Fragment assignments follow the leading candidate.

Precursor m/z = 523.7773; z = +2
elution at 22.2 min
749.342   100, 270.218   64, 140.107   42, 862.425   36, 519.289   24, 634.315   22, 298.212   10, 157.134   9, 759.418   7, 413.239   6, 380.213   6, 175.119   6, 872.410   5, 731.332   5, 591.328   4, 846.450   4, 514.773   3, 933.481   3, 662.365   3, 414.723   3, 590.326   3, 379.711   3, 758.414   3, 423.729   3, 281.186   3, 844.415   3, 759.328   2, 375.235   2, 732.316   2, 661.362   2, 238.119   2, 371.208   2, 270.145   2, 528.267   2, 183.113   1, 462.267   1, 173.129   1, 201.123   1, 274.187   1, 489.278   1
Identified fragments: 175.119 -> y1 +R, 274.187 -> y2 +V, 375.235 -> y3 +T, 462.267 -> y4 +S, 519.289 -> y5 +G, 634.315 -> y6 +D, 749.342 -> y7 +D, 862.425 -> y8 +L, 298.212 -> b2 +K[Propionyl]L, 413.239 -> b3 +D, 528.267 -> b4 +D, 731.332 -> y7-H2O, 732.316 -> y7-NH3, 844.415 -> y8-H2O, 281.186 -> b2-NH3, 157.134 -> a1, 270.218 -> a2, 514.773 -> precursor-H2O++, 173.129 -> internal TV-CO, 183.113 -> internal TV-H2O, 201.123 -> internal TV
Best match: K[Propionyl]LDDGSTVR (prob. 85%)
Theoretical neutral mass: 1045.5404 Da; Intensity explained: 75%; Bond coverage: 8 of 8; Protein match: Heat shock protein Hsp20 (hsp20-4, A0A060HNB5); Protein positions: 51-59

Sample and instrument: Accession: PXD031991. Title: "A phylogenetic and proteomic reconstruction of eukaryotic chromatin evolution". Peptides were generated by digestion with trypsin. Tandem mass spectra were obtained on Orbitrap Fusion Lumos by means of HCD fragmentation.